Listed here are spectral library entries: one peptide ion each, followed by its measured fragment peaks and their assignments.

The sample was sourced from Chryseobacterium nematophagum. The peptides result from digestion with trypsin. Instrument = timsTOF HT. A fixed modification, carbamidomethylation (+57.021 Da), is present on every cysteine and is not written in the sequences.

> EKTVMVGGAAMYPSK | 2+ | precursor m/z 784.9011
240.133 (int. 22) b2-H2O;
276.155 (int. 14);
331.198 (int. 50) y3;
357.213 (int. 12);
359.195 (int. 35) b3;
440.246 (int. 16) b4-H2O;
440.256 (int. 13);
458.263 (int. 35) b4;
462.219 (int. 13);
488.254 (int. 12);
494.264 (int. 35) y4;
571.297 (int. 21) b5-H2O;
589.303 (int. 24) b5;
625.295 (int. 11) y5;
670.360 (int. 33) b6-H2O;
676.841 (int. 10);
678.315 (int. 18);
679.805 (int. 11);
688.373 (int. 46) b6;
696.337 (int. 14) y6;
701.294 (int. 28);
737.385 (int. 17);
745.392 (int. 17) b7;
762.371 (int. 11);
766.847 (int. 12);
767.379 (int. 29) y7;
775.353 (int. 31);
775.808 (int. 11);
776.371 (int. 10) parent-NH3^2+;
776.878 (int. 11) parent-NH3^2+ M+1;
824.392 (int. 20);
824.398 (int. 16) y8;
866.422 (int. 18);
881.422 (int. 122) y9;
882.413 (int. 22);
980.487 (int. 88) y10;
981.446 (int. 27);
1111.528 (int. 73) y11;
1141.480 (int. 31);
1210.598 (int. 25) y12;
1238.590 (int. 25) b12;
1270.582 (int. 10);
1291.557 (int. 24);
1311.640 (int. 42) y13;
1356.622 (int. 33);
1391.660 (int. 16);
1420.638 (int. 12);
1422.624 (int. 10);
1439.624 (int. 23);
1439.735 (int. 20) y14;
1439.752 (int. 18);
1469.653 (int. 16);
1469.673 (int. 17);
1550.774 (int. 193);
1551.820 (int. 14);
1552.706 (int. 16);
1567.713 (int. 828);
1568.782 (int. 999) parent;
1571.703 (int. 51);
1571.748 (int. 38)
Confidence in the match: 99%

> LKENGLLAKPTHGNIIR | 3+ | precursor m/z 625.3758
272.172 (int. 32);
286.138 (int. 24);
369.175 (int. 19);
371.228 (int. 43) b3;
398.242 (int. 15) NGLL internal;
405.733 (int. 28) y7^2+;
410.724 (int. 17);
414.199 (int. 31) ENGL internal;
504.286 (int. 31);
509.261 (int. 19);
515.333 (int. 21) y4;
527.284 (int. 20);
529.311 (int. 18);
542.295 (int. 25) b5;
551.255 (int. 16);
552.816 (int. 29);
555.323 (int. 15) y5-NH3;
561.317 (int. 15);
569.763 (int. 26);
572.353 (int. 125) y5;
575.999 (int. 17);
580.289 (int. 28);
580.304 (int. 20);
581.676 (int. 32);
609.295 (int. 16);
616.315 (int. 37);
619.371 (int. 46) parent-H2O^3+;
619.701 (int. 70) parent-NH3^3+;
637.352 (int. 33);
637.388 (int. 19);
655.379 (int. 66) b6;
688.330 (int. 17);
695.422 (int. 86) y13^2+;
709.409 (int. 157) y6;
739.453 (int. 42);
746.349 (int. 30);
752.933 (int. 28);
768.462 (int. 31) b7;
776.414 (int. 19);
790.347 (int. 17);
807.960 (int. 41) y15-H2O^2+;
808.437 (int. 22);
810.460 (int. 102) y7;
811.390 (int. 19);
825.397 (int. 15);
836.499 (int. 61);
839.498 (int. 32) b8;
839.512 (int. 17);
870.401 (int. 16);
889.491 (int. 30);
907.512 (int. 606) y8;
908.502 (int. 70);
909.527 (int. 21);
950.552 (int. 24);
967.597 (int. 31) b9;
974.457 (int. 86);
990.423 (int. 16);
991.514 (int. 19);
1023.455 (int. 24);
1035.602 (int. 71) y9;
1035.610 (int. 19);
1041.462 (int. 128);
1056.489 (int. 17);
1064.651 (int. 24) b10;
1102.553 (int. 28);
1106.642 (int. 48) y10;
1106.648 (int. 134);
1118.542 (int. 20);
1132.527 (int. 19);
1187.592 (int. 18);
1219.729 (int. 178) y11;
1232.695 (int. 16);
1249.582 (int. 80);
1251.639 (int. 230);
1332.819 (int. 52) y12;
1389.836 (int. 144) y13;
1451.817 (int. 35);
1485.872 (int. 31) y14-H2O;
1495.820 (int. 23);
1503.880 (int. 205) y14;
1513.848 (int. 24);
1537.900 (int. 21);
1586.902 (int. 26) b15;
1614.878 (int. 57);
1614.905 (int. 95) y15-H2O;
1614.911 (int. 86);
1632.922 (int. 538) y15;
1643.939 (int. 19);
1743.961 (int. 17);
1743.988 (int. 61) y16-NH3;
1761.017 (int. 471) y16;
1770.975 (int. 16);
1772.006 (int. 20);
1801.089 (int. 17);
1838.048 (int. 17);
1838.070 (int. 20);
1858.076 (int. 62);
1858.932 (int. 39);
1874.096 (int. 999) parent;
1876.958 (int. 289)
Confidence in the match: 99%

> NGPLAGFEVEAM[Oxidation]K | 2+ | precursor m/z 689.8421
252.104 (int. 75);
269.123 (int. 42) b3;
294.148 (int. 61) y2;
337.186 (int. 100);
339.201 (int. 56) GPLA internal;
348.162 (int. 49) y3-NH3;
354.212 (int. 74) a4;
365.187 (int. 119) y3;
382.213 (int. 69) b4;
391.203 (int. 48);
396.231 (int. 55);
408.225 (int. 138);
436.218 (int. 79) b5-NH3;
453.246 (int. 52) b5;
463.180 (int. 41);
472.293 (int. 69);
494.232 (int. 145) y4;
524.217 (int. 42);
582.289 (int. 49);
592.249 (int. 71);
593.295 (int. 82) y5;
604.317 (int. 90);
631.331 (int. 74);
633.285 (int. 48);
633.361 (int. 48);
633.807 (int. 45);
640.328 (int. 45);
649.840 (int. 90);
657.415 (int. 54);
659.324 (int. 43);
659.353 (int. 46);
671.313 (int. 43);
674.310 (int. 59);
675.339 (int. 62);
694.344 (int. 44);
703.319 (int. 66);
721.330 (int. 235);
721.352 (int. 52);
742.364 (int. 44);
758.381 (int. 56);
769.874 (int. 41);
787.388 (int. 68);
797.409 (int. 52);
803.422 (int. 56);
804.395 (int. 46);
805.400 (int. 48);
816.447 (int. 98);
830.416 (int. 120);
836.922 (int. 54);
843.421 (int. 44);
862.427 (int. 257);
862.432 (int. 213) y8-CH4SO;
862.454 (int. 48);
869.416 (int. 142) y7;
878.448 (int. 47);
885.445 (int. 45) b9;
893.460 (int. 188);
893.482 (int. 85);
901.447 (int. 43);
906.437 (int. 70);
914.468 (int. 81);
926.431 (int. 999) y8;
930.525 (int. 54);
933.431 (int. 62);
933.471 (int. 205) y9-CH4SO;
950.974 (int. 144);
957.521 (int. 43);
958.470 (int. 48);
997.465 (int. 600) y9;
999.450 (int. 51);
1008.496 (int. 98);
1008.516 (int. 65);
1009.483 (int. 68);
1024.501 (int. 78);
1031.533 (int. 59);
1046.535 (int. 55);
1057.600 (int. 65);
1081.495 (int. 54);
1085.518 (int. 43) b11;
1098.579 (int. 45);
1099.525 (int. 74);
1110.546 (int. 52) y10;
1110.567 (int. 57);
1111.536 (int. 44);
1143.604 (int. 186) y11-CH4SO;
1158.506 (int. 46);
1185.603 (int. 106);
1199.627 (int. 151);
1207.604 (int. 741) y11;
1219.642 (int. 66);
1246.554 (int. 64);
1264.625 (int. 172) y12;
1274.618 (int. 106);
1279.612 (int. 134);
1341.724 (int. 46);
1360.656 (int. 311);
1360.748 (int. 78);
1377.730 (int. 491);
1379.648 (int. 263);
1379.700 (int. 318)
Confidence in the match: 99%

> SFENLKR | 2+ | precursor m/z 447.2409
207.114 (int. 16) a2;
284.160 (int. 12);
284.166 (int. 11);
285.121 (int. 12);
294.183 (int. 42);
303.214 (int. 20) y2;
364.146 (int. 11) b3;
365.193 (int. 11);
368.155 (int. 30);
369.140 (int. 11);
380.191 (int. 10);
386.166 (int. 80);
395.229 (int. 69);
398.202 (int. 15);
404.178 (int. 11);
416.298 (int. 36) y3;
467.225 (int. 21);
471.256 (int. 11);
478.266 (int. 12);
481.244 (int. 31);
485.229 (int. 22);
485.236 (int. 32);
496.279 (int. 63);
499.247 (int. 14);
499.252 (int. 25);
503.245 (int. 11);
513.315 (int. 39) y4-NH3;
515.224 (int. 18);
520.234 (int. 11);
530.341 (int. 219) y4;
533.236 (int. 49);
548.279 (int. 10);
564.282 (int. 32);
565.258 (int. 12);
565.278 (int. 11);
573.290 (int. 23);
582.285 (int. 18);
582.293 (int. 24);
592.307 (int. 18);
600.299 (int. 16);
610.322 (int. 83);
614.296 (int. 15);
632.302 (int. 21);
635.302 (int. 14);
635.323 (int. 13);
641.373 (int. 48) y5-H2O;
642.356 (int. 58) y5-NH3;
643.375 (int. 11);
650.316 (int. 13);
653.325 (int. 13);
659.384 (int. 593) y5;
661.324 (int. 19);
670.349 (int. 37);
679.343 (int. 59);
680.322 (int. 13);
697.353 (int. 999);
707.324 (int. 18);
729.354 (int. 13);
752.395 (int. 15);
760.401 (int. 15);
770.427 (int. 11);
778.405 (int. 42);
793.444 (int. 12);
796.420 (int. 602);
806.450 (int. 82) y6;
816.421 (int. 15);
875.464 (int. 29);
876.448 (int. 12);
893.479 (int. 232) parent
Confidence in the match: 90%

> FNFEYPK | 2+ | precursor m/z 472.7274
217.096 (int. 28);
244.165 (int. 111) y2;
245.094 (int. 53) b2-NH3;
262.116 (int. 53) b2;
262.122 (int. 72);
263.120 (int. 75);
277.118 (int. 24) FE internal;
311.116 (int. 41);
329.114 (int. 23);
336.180 (int. 26);
337.148 (int. 23);
346.135 (int. 43);
346.144 (int. 44);
348.173 (int. 34);
358.221 (int. 23);
362.210 (int. 23);
373.146 (int. 24);
373.164 (int. 24);
389.210 (int. 41);
391.152 (int. 33);
391.162 (int. 67) NFE internal;
392.155 (int. 58) b3-NH3;
393.705 (int. 35);
396.693 (int. 39);
407.231 (int. 130) y3;
409.186 (int. 72) b3;
414.195 (int. 32);
418.245 (int. 25);
428.743 (int. 45);
437.717 (int. 34);
440.186 (int. 81);
444.189 (int. 45);
445.283 (int. 37);
450.191 (int. 25);
453.170 (int. 51);
455.704 (int. 41);
460.148 (int. 35);
464.699 (int. 25);
476.266 (int. 34);
486.252 (int. 28);
487.168 (int. 23);
493.211 (int. 49);
493.799 (int. 39);
494.209 (int. 87);
509.202 (int. 57);
510.273 (int. 38);
518.263 (int. 79) y4-H2O;
521.190 (int. 35);
521.202 (int. 25) b4-NH3;
522.205 (int. 30);
530.194 (int. 34);
534.798 (int. 40);
536.212 (int. 25);
536.275 (int. 220) y4;
537.195 (int. 38);
537.263 (int. 45);
538.216 (int. 29);
542.750 (int. 30);
554.222 (int. 36) NFEY internal;
591.301 (int. 25);
604.316 (int. 25);
606.279 (int. 31);
607.824 (int. 24);
617.299 (int. 26);
641.831 (int. 29);
645.302 (int. 25);
646.375 (int. 24);
649.316 (int. 24);
650.345 (int. 30);
650.360 (int. 33);
659.854 (int. 23);
682.309 (int. 25);
683.184 (int. 33);
683.331 (int. 252);
683.344 (int. 999) y5;
688.327 (int. 33);
694.331 (int. 27);
716.359 (int. 25);
719.301 (int. 28);
719.328 (int. 23);
721.274 (int. 36);
729.305 (int. 25);
730.352 (int. 23);
732.385 (int. 45);
737.299 (int. 31);
745.418 (int. 26);
762.326 (int. 145);
762.342 (int. 23);
764.367 (int. 41);
780.356 (int. 592) y6-NH3;
796.356 (int. 41);
797.377 (int. 371) y6;
797.389 (int. 256);
800.349 (int. 30);
808.354 (int. 40);
813.397 (int. 24);
817.426 (int. 23);
820.363 (int. 34);
824.400 (int. 41);
869.368 (int. 24)
Confidence in the match: 99%